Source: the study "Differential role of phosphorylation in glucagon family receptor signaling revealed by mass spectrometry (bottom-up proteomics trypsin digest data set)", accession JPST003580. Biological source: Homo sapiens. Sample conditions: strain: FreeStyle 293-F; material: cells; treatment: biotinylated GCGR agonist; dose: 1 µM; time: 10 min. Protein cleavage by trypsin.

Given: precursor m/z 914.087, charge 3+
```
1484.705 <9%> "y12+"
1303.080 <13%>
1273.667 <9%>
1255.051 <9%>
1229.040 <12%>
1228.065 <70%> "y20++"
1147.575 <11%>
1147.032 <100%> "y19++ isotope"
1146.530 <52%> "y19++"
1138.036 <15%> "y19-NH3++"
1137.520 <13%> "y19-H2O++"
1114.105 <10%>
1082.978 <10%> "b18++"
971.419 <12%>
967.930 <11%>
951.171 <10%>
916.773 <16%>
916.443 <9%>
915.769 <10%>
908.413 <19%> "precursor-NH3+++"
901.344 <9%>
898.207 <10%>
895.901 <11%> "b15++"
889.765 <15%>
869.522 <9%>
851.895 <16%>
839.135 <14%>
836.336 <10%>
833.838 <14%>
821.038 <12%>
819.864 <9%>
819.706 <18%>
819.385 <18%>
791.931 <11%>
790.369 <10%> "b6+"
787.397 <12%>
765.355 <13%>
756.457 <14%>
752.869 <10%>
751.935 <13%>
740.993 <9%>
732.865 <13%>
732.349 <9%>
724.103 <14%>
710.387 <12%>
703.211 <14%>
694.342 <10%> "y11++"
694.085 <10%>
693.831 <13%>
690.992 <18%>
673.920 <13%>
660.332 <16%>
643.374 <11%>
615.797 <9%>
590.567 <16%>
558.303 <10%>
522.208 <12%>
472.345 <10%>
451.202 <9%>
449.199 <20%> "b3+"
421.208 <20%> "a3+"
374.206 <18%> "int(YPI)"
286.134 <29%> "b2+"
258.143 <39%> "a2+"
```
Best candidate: [Carbamidomethyl]-VEYPIMYSTDPENGHIFNC[Carbamidomethyl]IQR (confidence 30%); something unlisted (confidence 70%)